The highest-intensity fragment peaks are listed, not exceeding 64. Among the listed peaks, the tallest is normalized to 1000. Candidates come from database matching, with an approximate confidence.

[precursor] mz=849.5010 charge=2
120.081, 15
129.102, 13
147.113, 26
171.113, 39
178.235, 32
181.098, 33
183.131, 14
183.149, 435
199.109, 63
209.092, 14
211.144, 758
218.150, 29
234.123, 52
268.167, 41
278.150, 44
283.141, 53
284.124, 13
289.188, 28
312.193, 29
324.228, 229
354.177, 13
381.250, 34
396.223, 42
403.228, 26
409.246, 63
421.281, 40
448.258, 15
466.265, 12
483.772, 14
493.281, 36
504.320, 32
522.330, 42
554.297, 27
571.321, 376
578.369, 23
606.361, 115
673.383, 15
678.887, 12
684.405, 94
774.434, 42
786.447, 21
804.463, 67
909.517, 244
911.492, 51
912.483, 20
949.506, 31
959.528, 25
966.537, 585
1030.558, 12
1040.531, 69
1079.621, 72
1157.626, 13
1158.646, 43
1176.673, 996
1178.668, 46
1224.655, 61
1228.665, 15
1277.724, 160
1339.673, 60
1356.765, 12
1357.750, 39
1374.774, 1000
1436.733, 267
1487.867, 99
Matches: {"PLLPTPIGPQLPANAAK": "99%"}
Formula: C79H132N20O21; Calculated monoisotopic mass: 1696.9876 Da; Mass error: -0.1 ppm; Matched intensity: 85%; Cleavages seen: 13 of 16; From protein: RNA helicase (LOC113500999, A0A7E5WAT2); Position in protein: 596-612; Organism: Trichoplusia ni; Residues the ladder does not order: P1-L2, P9-Q10, P12-A13
Marked peaks:
147.113  y_1 +K
218.150  y_2 +A
289.188  y_3 +A
403.228  y_4 +N
571.321  y_6 +PA
684.405  y_7 +L
909.517  y_9 +PQ
966.537  y_10 +G
483.772  y_10++
1079.621  y_11 +I
1176.673  y_12 +P
1277.724  y_13 +T
1374.774  y_14 +P
1487.867  y_15 +L
211.144  b_2 +PL
324.228  b_3 +L
421.281  b_4 +P
522.330  b_5 +T
129.102  y_1-H2O
554.297  y_6-NH3
949.506  y_10-NH3
1356.765  y_14-H2O
1357.750  y_14-NH3
678.887  y_14-H2O++
504.320  b_5-H2O
183.149  a_2
171.113  internal IG
181.098  internal PT-H2O
199.109  internal PT
268.167  internal PIG
283.141  internal GPQ
312.193  internal LPT
354.177  internal PANA
396.223  internal IGPQ
409.246  internal LPTP
466.265  internal PTPIG
493.281  internal PIGPQ
606.361  internal PIGPQL

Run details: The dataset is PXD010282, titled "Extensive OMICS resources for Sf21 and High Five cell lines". The study covers Spodoptera frugiperda and Trichoplusia ni. The sample: strain: High Five; material: cells; extract: tryptic peptides, high pH reversed-phase prefractionated; method: MaxQuant Andromeda peak list, HCD FTMS. Protease for the digest: trypsin. These are deconvoluted peaks, so an ion of higher charge, the precursor included, can appear at its 1+ m/z.